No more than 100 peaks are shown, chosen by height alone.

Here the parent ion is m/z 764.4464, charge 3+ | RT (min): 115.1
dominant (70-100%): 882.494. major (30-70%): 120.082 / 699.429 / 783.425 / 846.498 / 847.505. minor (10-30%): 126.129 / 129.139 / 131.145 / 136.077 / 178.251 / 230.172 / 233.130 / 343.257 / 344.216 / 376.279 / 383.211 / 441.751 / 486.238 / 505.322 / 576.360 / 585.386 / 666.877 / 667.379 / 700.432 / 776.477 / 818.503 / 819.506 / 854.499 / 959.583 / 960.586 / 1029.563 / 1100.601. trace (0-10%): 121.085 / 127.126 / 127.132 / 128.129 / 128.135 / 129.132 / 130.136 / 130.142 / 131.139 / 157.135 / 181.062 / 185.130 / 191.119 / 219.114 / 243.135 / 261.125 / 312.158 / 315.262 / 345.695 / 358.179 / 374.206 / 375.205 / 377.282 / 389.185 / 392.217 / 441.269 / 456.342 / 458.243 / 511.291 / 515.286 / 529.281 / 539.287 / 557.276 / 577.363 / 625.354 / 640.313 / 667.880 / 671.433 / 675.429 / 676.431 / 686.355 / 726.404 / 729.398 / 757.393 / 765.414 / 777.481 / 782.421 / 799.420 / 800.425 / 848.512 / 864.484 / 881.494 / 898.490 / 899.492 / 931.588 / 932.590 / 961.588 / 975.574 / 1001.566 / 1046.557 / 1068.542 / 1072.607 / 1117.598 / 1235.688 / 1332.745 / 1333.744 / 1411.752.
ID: (+229.16)-ILENFIPPYQATVAEK(+229.16) (0.99)
Modifications: a TMT 6/10/11-plex tag on the N-terminus and a TMT 6/10/11-plex tag on K16
Elemental formula: C102[13C]8H173N21[15N]2O29
Theoretical neutral mass: 2290.2979 Da
Precursor error: +8.5 ppm
Explained intensity: 58%
Bonds covered: 13 of 15
Peaks accounted for:
y1	376.279
y2	505.322
y3	576.360
y4	675.429
y5	776.477
y7	975.574
y9	1235.688
y10	1332.745
y10++	666.877
b1	343.257
b2	456.342
b3	585.386
b4	699.429
b5	846.498
b6	959.583
a1	315.262
a4	671.433
a5	818.503
a6	931.588
internal-PPY	358.179
internal-NFI	375.205
internal-PYQ	389.185
internal-PPYQ	486.238
internal-PPYQA	557.276
immonium F	120.082
immonium Y	136.077
whole tag	230.172
tag reporter	126.129
tag reporter	127.126
tag reporter	127.132
tag reporter	128.129
tag reporter	128.135
tag reporter	129.132
tag reporter	129.139
tag reporter	130.136
tag reporter	130.142
tag reporter	131.139
tag reporter	131.145
immonium F isotope	121.085
y1 isotope	377.282
y3 isotope	577.363
y10++ isotope	667.379
y10++ 2nd isotope	667.880
y4 isotope	676.431
b4 isotope	700.432
y5 isotope	777.481
a5 isotope	819.506
b5 isotope	847.505
b5 2nd isotope	848.512
a6 isotope	932.590
b6 isotope	960.586
b6 2nd isotope	961.588
y10 isotope	1333.744

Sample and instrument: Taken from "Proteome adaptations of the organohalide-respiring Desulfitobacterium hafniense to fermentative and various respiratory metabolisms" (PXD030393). Sample: Desulfitobacterium hafniense DCB-2. The sample: strain: DCB-2; material: cells; extract: OFF-Gel peptide fraction; fraction: 02. The enzyme used for digestion was trypsin. MS2 spectra: HCD, acquired on Orbitrap Fusion Lumos.